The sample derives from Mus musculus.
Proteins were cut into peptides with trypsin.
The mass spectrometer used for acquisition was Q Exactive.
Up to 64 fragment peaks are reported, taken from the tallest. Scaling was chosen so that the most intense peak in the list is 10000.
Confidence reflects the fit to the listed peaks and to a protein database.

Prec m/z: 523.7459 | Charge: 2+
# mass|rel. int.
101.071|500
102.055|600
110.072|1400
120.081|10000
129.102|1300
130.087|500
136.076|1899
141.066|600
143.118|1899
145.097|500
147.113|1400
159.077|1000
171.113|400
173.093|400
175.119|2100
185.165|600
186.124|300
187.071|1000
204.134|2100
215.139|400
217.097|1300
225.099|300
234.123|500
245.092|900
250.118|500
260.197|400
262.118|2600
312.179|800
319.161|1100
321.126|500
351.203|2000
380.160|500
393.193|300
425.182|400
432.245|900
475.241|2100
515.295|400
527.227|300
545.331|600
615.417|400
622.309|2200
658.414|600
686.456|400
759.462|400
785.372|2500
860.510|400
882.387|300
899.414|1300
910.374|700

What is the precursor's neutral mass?
1045.477 Da; that is (m/z − 1.00728) times 2.

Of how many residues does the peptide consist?
The peptide is 7 residues long.

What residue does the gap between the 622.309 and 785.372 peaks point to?
Observed difference: 163.063. Matching residue: tyrosine (Y). Residue mass: 163.063.

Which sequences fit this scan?
FNYFYHR [near certain]

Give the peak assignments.
| m/z | ion |
|---|---|
| 175.119 | y1 |
| 312.179 | y2 |
| 475.241 | y3 |
| 622.309 | y4 |
| 785.372 | y5 |
| 393.193 | y5^2+ |
| 899.414 | y6 |
| 262.118 | b2 |
| 425.182 | b3 |
| 882.387 | y6-NH3 |
| 245.092 | b2-NH3 |
| 234.123 | a2 |
| 110.072 | imm. H |
| 120.081 | imm. F |
| 136.076 | imm. Y |